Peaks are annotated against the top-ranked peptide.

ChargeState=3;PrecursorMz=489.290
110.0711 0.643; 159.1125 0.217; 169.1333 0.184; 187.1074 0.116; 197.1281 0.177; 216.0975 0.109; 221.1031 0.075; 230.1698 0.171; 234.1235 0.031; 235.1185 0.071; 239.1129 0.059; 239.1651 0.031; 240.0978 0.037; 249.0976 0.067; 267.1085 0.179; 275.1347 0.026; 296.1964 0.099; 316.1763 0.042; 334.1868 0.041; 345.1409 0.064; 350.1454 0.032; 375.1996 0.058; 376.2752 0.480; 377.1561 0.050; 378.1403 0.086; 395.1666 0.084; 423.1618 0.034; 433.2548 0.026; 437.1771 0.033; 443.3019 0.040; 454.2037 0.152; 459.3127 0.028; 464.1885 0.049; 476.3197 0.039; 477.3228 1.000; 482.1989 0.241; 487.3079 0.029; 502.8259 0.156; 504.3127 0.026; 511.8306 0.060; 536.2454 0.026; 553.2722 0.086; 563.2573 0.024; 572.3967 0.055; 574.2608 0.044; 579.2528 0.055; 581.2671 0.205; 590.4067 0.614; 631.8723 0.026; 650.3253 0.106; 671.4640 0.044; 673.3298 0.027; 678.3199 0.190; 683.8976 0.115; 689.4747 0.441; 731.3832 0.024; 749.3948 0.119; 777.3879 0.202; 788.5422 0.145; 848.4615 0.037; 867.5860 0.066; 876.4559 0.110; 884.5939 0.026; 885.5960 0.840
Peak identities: {"y1 +K[TMT6plex]": 376.28, "y2 +T": 477.32, "y2^2": 239.17, "y3 +L": 590.41, "y4 +V": 689.47, "y5 +V": 788.54, "y6 +P": 885.60, "y6^2": 443.30, "y7^2 +H": 511.83, "y10^2 +SQE": 683.90, "b2 +VS": 187.11, "b5 +QEH": 581.27, "b6 +P": 678.32, "b7 +V": 777.39, "b8 +V": 876.46, "y2-H2O": 459.31, "y3-H2O": 572.40, "y4-H2O": 671.46, "y6-H2O": 867.59, "y7-H2O^2": 502.83, "y9-NH3^2": 631.87, "b5-H2O": 563.26, "a2": 159.11, "a5": 553.27, "a6": 650.33, "a7": 749.39, "a8": 848.46, "internal-PV-CO": 169.13, "internal-PV": 197.13, "internal-SQ": 216.10, "internal-HP": 235.12, "internal-EH-CO": 239.11, "internal-EH-H2O": 249.10, "internal-EH": 267.11, "internal-PVV": 296.20, "internal-HPV": 334.19, "internal-SQE": 345.14, "internal-QEH-H2O": 377.16, "internal-QEH": 395.17, "internal-HPVV": 433.25, "internal-SQEH": 482.20, "imm(H)": 110.07, "tag ion": 230.17}
Candidate: VSQEHPVVLTK[TMT6plex]
Confidence in the match: 0.99
Intensity explained: 89%
Bond coverage: 9 of 10
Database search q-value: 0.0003
Protein: Carbamoyl-phosphate synthase [ammonia], mitochondrial (Cps1, Q8C196)
Residues: 1158-1168
Order not shown by the fragments: Q3-E4

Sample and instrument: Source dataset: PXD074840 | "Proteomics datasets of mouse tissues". The sample was taken from Mus musculus. Experimental condition: strain: C57BL/6N; sex: male and female mixed in TMT set. The proteins underwent trypsin digestion. Measured on Orbitrap Exploris 240 (HCD).